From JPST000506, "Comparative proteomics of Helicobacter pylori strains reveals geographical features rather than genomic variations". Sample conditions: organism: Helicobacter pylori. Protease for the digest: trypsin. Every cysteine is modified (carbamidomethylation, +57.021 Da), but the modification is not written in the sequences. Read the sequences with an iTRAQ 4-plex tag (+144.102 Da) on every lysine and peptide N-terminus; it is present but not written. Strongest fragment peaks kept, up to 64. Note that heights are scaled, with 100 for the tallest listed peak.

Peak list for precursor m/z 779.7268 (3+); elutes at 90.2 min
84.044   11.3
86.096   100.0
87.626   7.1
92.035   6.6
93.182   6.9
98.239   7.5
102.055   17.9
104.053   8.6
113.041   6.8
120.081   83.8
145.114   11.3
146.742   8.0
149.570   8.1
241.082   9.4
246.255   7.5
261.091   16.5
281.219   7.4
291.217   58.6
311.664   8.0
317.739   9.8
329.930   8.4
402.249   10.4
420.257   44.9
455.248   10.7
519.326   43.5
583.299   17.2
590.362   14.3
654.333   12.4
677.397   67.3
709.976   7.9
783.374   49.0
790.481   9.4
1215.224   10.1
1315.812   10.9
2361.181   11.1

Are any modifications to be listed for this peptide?
Negative.

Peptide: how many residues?
Peptide length = 17 residues.

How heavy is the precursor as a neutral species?
The expression (m/z − 1.00728) × 3 evaluates to 2336.159 Da.

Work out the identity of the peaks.
y1+ 291.22, y2+ 420.26, y3+ 519.33, y4+ 590.36, y5+ 677.40, y6+ 790.48, b2+ 455.25, b3+ 583.30, b4+ 654.33, b5+ 783.37, y2-H2O+ 402.25, EM internal 261.09, E-H2O immonium 84.04, L/I immonium 86.10, E immonium 102.06, M immonium 104.05, F immonium 120.08

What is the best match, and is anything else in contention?
FYQAEMEELDFISAVEK, very high, 99%

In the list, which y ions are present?
y1, y2, y3, y4, y5 and y6.

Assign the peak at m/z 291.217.
Peak m/z 291.217 -> y1+: the last residue (K), charge 1+.

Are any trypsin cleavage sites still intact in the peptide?
Zero.

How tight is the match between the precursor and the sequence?
Expected m/z 779.7236; deviation +4.1 ppm.